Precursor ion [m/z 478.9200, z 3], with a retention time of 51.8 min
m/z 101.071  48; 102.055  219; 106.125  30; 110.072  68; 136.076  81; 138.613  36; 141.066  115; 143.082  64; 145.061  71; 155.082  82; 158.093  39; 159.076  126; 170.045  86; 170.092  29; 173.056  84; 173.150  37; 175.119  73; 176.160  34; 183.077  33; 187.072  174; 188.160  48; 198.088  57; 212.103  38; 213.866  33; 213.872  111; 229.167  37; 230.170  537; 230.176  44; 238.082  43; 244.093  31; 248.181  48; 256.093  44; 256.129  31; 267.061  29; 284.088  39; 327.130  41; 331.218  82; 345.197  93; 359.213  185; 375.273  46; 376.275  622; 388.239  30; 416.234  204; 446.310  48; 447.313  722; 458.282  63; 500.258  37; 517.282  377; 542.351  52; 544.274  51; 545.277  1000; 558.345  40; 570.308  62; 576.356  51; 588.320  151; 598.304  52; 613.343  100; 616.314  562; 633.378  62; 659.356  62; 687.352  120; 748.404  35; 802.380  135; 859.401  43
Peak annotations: imm(E) = 102.055; internal-AA = 143.082; internal-DG-CO = 145.061; internal-GE-CO = 159.076; internal-DG = 173.056; internal-GE = 187.072; tag ion = 230.170; internal-ADG = 244.093; a1 = 331.218; b1 = 359.213; y1 = 376.275; a2 = 388.239; b2 = 416.234; y2 = 447.313; a3 = 517.282; b3 = 545.277; y3-H2O = 558.345; y3 = 576.356; a4 = 588.320; b4-H2O = 598.304; b4 = 616.314; y4 = 633.378; a5 = 659.356; b5 = 687.352; y5 = 748.404; b6 = 802.380; b7 = 859.401
Ranking:
  [+229.1629]-EGEAADGEAK[+229.1629] - secure, 99%
Modified residues: a TMT 6/10/11-plex tag on the N-terminus and a TMT 6/10/11-plex tag on K10 | Monoisotopic mass: 1433.7404 Da | Explained intensity: 75% | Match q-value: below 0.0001

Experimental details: In terms of species, the sample is from Drosophila melanogaster. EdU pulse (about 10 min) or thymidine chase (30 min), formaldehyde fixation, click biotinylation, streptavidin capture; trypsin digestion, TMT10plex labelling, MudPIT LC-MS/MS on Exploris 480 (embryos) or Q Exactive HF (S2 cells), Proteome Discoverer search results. Sample details: material: whole embryos; time: 3-5 h after egg laying (post-MZT); extract: iPOND streptavidin pull-down of EdU-labelled nascent chromatin; multiplexed conditions: EdU pulse and thymidine chase replicates. Protease for the digest: trypsin. Fragmentation was done with HCD.